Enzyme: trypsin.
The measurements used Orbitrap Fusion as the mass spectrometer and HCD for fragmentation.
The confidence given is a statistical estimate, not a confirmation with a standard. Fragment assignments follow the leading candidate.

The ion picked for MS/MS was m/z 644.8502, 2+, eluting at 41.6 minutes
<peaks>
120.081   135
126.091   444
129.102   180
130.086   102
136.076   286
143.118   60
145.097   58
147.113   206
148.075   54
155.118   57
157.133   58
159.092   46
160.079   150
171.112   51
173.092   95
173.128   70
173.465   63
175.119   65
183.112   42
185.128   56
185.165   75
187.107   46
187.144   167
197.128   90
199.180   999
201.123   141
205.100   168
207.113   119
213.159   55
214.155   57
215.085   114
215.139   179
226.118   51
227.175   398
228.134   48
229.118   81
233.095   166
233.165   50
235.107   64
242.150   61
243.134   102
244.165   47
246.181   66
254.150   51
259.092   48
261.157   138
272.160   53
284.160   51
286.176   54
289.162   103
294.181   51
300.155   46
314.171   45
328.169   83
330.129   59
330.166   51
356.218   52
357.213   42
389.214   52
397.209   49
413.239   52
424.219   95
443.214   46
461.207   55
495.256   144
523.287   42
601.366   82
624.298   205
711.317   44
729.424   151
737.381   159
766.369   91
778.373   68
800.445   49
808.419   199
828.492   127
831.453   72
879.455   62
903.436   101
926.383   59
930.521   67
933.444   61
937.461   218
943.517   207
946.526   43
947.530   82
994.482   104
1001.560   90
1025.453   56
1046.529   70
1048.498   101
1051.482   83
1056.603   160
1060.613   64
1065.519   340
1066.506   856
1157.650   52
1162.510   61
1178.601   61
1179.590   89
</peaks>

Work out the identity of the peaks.
147.113 y(1), 246.181 y(2), 601.366 y(5), 729.424 y(6), 828.492 y(7), 943.517 y(8), 1056.603 y(9), 1157.650 y(10), 233.095 b(2), 461.207 b(4), 129.102 y(1)-H2O, 130.086 y(1)-NH3, 215.085 b(2)-H2O, 328.169 b(3)-H2O, 205.100 a(2)

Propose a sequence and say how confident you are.
MTLDVQNQLVK (confidence 99%)

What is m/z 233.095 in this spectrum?
At m/z 233.095: b(2), corresponding to the first 2 residues (MT), charge 1+.

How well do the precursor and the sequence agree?
The calculated m/z comes out at 644.8501, for an error of +0.1 ppm.

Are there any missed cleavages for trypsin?
The peptide contains none.